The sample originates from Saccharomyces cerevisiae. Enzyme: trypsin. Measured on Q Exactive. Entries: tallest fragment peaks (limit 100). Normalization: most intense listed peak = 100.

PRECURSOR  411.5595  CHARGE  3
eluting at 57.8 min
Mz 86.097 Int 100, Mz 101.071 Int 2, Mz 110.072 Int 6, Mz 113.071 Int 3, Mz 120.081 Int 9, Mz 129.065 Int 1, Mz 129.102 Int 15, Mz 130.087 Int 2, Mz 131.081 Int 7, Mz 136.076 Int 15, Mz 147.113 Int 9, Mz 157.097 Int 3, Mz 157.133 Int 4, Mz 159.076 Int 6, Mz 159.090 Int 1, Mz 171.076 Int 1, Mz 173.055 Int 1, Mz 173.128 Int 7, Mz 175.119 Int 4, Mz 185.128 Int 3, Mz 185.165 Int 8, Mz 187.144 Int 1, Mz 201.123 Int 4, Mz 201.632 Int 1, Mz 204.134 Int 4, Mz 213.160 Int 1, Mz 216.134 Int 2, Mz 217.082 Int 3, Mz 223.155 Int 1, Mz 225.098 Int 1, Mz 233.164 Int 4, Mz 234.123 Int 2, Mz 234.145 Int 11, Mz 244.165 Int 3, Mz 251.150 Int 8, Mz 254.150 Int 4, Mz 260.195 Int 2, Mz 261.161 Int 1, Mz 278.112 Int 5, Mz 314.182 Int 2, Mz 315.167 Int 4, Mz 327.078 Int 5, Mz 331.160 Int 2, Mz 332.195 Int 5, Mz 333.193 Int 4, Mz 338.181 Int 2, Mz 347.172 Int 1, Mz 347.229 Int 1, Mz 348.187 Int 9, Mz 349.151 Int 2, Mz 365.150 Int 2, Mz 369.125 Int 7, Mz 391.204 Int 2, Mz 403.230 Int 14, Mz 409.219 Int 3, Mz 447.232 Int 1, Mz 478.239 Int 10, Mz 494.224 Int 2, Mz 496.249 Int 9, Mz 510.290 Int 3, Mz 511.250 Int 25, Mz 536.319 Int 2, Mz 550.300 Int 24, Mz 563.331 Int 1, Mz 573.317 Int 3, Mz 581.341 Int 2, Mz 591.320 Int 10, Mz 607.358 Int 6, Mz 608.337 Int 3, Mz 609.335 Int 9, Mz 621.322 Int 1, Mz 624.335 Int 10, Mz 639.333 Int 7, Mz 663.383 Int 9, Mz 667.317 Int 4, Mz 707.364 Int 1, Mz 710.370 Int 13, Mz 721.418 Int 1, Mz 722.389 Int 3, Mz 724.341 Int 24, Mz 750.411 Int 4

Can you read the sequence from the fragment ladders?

Neutral precursor mass: 1231.657 Da, from m/z 411.5595 at charge 3+.

Here is the y series, read from the C-terminus and starting from water plus a proton (19.018):
y1 147.113: +128.095 = K
y2 234.145: +87.032 = S
y3 348.187: +114.042 = N
y4 511.250: +163.063 = Y
y5 624.335: +113.085 = L/I
Gap between the last y ion and the whole peptide (MH+): 608.33 = an unassigned stretch

Take a proton (1.007) as the start and read the b series from the N-terminus:
b2 251.150: +250.143 = a gap, perhaps H + L/I
b3 338.181: +87.031 = S
b4 409.219: +71.038 = A
b5 496.249: +87.030 = S
b6 609.335: +113.086 = L/I

The steps fix [250.143]SASLLYNSK, where a mass stands for residues that they leave open. L is written for L/I.

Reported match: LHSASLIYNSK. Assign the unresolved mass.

The gap of 250.143 is LH, calculated 250.143.
The whole peptide comes to 1231.656 Da, against 1231.657 measured.

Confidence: 0.99
Interpreted peaks:
* 86.097 = imm L/I
* 110.072 = imm H
* 129.102 = y1-18
* 130.087 = y1-17
* 131.081 = internal-SA-28
* 136.076 = imm Y
* 147.113 = y1
* 159.076 = internal-SA
* 173.128 = internal-SL-28
* 201.123 = internal-SL
* 216.134 = y2-18
* 223.155 = a2
* 225.098 = internal-HS
* 234.145 = y2
* 251.150 = b2
* 278.112 = internal-YN
* 331.160 = y3-17
* 338.181 = b3
* 348.187 = y3
* 391.204 = b4-18
* 409.219 = b4
* 478.239 = b5-18
* 494.224 = y4-17
* 496.249 = b5
* 511.250 = y4
* 581.341 = a6
* 591.320 = b6-18
* 609.335 = b6
* 624.335 = y5
Likely co-fragmented peptide: IAEYSLK (2+), giving b2 185.128, y2 260.195, y3 347.229, y4 510.290, y5 639.333, y6 710.370